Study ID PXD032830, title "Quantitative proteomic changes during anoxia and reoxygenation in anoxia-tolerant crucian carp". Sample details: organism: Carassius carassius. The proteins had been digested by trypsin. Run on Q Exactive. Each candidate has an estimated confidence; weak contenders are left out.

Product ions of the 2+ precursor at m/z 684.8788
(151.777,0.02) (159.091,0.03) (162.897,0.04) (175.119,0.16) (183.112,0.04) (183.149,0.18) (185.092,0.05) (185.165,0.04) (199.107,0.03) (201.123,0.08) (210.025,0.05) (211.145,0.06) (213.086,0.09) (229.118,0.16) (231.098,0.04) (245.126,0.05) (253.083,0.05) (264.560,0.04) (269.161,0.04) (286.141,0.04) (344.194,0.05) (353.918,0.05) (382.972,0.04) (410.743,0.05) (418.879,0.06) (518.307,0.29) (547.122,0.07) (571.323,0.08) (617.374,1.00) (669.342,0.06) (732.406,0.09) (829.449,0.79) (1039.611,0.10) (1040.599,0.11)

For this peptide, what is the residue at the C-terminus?
Arginine (R)

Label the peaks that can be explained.
175.12 is y1 | 183.15 is int(PL-CO) | 185.09 is int(PD-CO) | 199.11 is int(TP) | 201.12 is a2 | 211.15 is int(PL) | 213.09 is int(PD) | 229.12 is b2 | 344.19 is int(VPF) | 518.31 is y4 | 617.37 is y5 | 732.41 is y6 | 829.45 is y7 | 1039.61 is y9

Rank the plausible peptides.
LDTPLPDVPFVR
Est. probability: 0.99

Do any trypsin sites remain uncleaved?
None.